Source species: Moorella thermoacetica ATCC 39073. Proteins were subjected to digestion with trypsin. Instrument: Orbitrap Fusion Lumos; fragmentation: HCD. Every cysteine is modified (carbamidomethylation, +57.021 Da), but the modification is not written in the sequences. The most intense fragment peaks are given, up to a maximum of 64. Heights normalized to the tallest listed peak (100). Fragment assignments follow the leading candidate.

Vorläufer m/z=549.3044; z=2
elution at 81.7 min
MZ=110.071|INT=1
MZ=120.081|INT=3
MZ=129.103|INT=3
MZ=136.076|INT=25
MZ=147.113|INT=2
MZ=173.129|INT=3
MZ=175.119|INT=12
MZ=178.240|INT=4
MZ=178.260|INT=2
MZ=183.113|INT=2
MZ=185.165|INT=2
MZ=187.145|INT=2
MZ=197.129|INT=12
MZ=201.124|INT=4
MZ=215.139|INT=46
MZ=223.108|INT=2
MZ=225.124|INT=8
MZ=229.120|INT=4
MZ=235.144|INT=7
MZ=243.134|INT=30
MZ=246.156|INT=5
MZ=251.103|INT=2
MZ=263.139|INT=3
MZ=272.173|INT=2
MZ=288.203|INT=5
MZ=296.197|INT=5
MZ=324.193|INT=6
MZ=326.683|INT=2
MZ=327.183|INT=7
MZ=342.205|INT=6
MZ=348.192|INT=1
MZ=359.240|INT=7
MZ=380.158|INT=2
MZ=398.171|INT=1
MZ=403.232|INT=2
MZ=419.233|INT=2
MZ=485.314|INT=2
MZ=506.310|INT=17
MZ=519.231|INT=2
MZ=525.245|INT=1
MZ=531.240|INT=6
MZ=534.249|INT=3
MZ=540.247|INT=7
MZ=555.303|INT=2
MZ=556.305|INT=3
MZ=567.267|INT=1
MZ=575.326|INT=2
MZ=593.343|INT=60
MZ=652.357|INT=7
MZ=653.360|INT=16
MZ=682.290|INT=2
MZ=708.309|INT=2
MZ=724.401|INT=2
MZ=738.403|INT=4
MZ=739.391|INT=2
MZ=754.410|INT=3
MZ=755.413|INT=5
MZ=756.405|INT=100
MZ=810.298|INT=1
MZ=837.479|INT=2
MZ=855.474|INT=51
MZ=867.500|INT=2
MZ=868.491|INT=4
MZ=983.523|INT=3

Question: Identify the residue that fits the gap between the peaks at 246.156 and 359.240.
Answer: The gap comes to 113.084. The residue that fits is leucine or isoleucine (L/I), residue mass 113.084.

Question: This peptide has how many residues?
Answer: 9 residues.

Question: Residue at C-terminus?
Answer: The residue is arginine (R).

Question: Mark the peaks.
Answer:
  120.081 immonium F
  136.076 immonium Y
  175.119 y1
  215.139 a2
  223.108 internal YS-CO
  225.124 b2-H2O
  235.144 internal VY-CO
  243.134 b2
  246.156 y2
  251.103 internal YS
  263.139 internal VY
  324.193 b3-H2O
  342.205 b3
  348.192 internal SFL
  359.240 y3
  380.158 internal YSF-H2O
  398.171 internal YSF
  419.233 y7-H2O²⁺
  506.310 y4
  575.326 y5-H2O
  593.343 y5
  756.405 y6
  855.474 y7

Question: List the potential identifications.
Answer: ELVYSFLAR
Estimated probability: 99%

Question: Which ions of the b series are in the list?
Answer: b2 and b3.

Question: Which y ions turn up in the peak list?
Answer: y1, y2, y3, y4, y5, y6 and y7.

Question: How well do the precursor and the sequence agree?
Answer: With a calculated m/z of 549.3031, the error comes to +2.3 ppm.